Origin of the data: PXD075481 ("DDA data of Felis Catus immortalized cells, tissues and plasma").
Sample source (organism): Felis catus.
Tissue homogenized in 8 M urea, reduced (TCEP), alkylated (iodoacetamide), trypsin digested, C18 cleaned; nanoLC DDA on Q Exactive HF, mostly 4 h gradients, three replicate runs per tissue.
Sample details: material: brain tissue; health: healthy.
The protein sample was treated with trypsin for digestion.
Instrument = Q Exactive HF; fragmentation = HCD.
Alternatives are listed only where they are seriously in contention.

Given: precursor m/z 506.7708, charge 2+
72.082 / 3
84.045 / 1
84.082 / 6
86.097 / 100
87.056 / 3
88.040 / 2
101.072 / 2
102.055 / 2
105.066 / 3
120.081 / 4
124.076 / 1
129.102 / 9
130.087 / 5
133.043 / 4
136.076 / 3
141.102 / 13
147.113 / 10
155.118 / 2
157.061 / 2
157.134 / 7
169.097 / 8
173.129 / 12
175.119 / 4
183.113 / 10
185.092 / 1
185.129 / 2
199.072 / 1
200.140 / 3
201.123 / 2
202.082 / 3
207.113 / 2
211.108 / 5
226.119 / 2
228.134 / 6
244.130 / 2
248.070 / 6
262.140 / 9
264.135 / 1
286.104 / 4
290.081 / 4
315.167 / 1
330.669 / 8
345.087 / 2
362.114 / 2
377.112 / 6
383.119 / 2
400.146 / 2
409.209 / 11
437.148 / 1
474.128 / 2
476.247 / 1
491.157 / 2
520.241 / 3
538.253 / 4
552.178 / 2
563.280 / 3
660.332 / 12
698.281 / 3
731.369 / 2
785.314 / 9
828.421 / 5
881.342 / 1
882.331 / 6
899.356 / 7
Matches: {"ALPAPSTAER": 0.99}
Modified residues: none
Monoisotopic mass: 1011.5349 Da
Error: -7.8 ppm
Neutral mass: 1011.527 Da
Residues the ladder does not order: A1-L2, T7-E9
Peaks accounted for:
mz,ion
84.045,imm E-H2O
86.097,imm L/I
102.055,imm E
157.134,a2
175.119,y1
185.129,b2
330.669,y6²⁺
476.247,y4
563.280,y5
660.332,y6
731.369,y7
828.421,y8
Likely co-fragmented peptide: INSC[+57.0215]EFDK [z=2] - y1 147.113, b2 228.134, y2 262.140, b3 315.167, y3 409.209, y4 538.253, y5 698.281, y6 785.314, y7 899.356